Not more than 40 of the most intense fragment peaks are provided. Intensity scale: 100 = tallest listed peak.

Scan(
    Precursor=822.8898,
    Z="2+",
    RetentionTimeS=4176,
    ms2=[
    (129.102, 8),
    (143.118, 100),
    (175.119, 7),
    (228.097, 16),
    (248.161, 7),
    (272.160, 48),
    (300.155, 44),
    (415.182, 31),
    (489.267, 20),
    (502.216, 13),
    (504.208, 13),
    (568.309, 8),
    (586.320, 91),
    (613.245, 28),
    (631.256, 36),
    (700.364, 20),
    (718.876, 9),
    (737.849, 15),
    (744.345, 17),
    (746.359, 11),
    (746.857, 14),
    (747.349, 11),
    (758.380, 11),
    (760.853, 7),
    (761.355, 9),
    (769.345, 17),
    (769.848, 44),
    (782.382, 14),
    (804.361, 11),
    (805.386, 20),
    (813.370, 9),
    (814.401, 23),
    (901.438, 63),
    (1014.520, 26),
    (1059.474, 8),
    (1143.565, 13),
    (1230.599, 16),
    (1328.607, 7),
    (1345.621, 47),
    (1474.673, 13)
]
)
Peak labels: 248.161 -> y2 | 489.267 -> y5 | 586.320 -> y6 | 700.364 -> y7 | 814.401 -> y8 | 901.438 -> y9 | 1014.520 -> y10 | 1143.565 -> y11 | 1230.599 -> y12 | 1345.621 -> y13 | 1474.673 -> y14 | 300.155 -> b2 | 415.182 -> b3 | 502.216 -> b4 | 631.256 -> b5 | 744.345 -> b6 | 129.102 -> y1-H2O | 568.309 -> y6-H2O | 1328.607 -> y13-NH3 | 613.245 -> b5-H2O | 813.370 -> b7-H2O | 143.118 -> a1 | 272.160 -> a2
ID: [Carbamidomethyl]-IEDSEISNNPPGSTK, medium
Neutral mass: 1643.765 Da

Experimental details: Sample details: organism: Synechococcus; treatment: uninfected. Protein cleavage by trypsin. Instrument used: Q Exactive. Fragmentation used: HCD.